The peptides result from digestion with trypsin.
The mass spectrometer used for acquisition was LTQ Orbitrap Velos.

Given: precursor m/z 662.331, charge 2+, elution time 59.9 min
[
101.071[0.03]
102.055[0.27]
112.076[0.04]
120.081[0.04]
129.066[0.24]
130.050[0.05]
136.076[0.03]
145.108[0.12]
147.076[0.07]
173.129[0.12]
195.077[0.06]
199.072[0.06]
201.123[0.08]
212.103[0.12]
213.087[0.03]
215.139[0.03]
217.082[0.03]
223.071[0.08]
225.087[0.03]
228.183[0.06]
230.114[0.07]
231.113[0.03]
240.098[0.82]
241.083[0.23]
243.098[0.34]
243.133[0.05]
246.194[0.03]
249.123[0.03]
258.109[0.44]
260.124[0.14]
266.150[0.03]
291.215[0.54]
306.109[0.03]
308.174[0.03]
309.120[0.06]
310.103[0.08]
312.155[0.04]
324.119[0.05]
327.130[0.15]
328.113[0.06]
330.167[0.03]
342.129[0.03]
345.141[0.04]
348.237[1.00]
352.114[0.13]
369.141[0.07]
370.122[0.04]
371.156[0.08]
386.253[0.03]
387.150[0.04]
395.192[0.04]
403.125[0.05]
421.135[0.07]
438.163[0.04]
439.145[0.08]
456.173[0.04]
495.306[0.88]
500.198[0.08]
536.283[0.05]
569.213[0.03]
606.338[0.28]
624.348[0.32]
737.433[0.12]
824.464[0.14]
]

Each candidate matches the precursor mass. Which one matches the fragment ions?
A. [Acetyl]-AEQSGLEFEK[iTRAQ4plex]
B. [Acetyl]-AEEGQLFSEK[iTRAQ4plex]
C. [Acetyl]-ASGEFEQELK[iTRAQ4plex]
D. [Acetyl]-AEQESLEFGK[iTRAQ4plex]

Which one? D, [Acetyl]-AEQESLEFGK[iTRAQ4plex]. Matched b and y ion counts: 3 for A, 2 for B, 3 for C and 9 for D.

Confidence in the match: 0.99
Explained peaks: {"348.24": "y2", "495.31": "y3", "240.10": "int EQ-18", "291.22": "y1", "258.11": "int EQ", "243.10": "b2", "624.35": "y4", "606.34": "y4-18", "102.06": "imm E", "327.13": "int QES-18", "824.46": "y6", "173.13": "int SL-28", "737.43": "y5", "371.16": "b3", "500.20": "b4", "201.12": "int SL", "369.14": "int EQE-18", "230.11": "int EQ-28", "199.07": "int ES-18", "243.13": "int LE", "312.16": "int ESL-18", "387.15": "int EQE", "345.14": "int QES", "120.08": "imm F", "225.09": "b2-18", "217.08": "int ES", "330.17": "int ESL", "101.07": "imm Q", "215.14": "int LE-28"}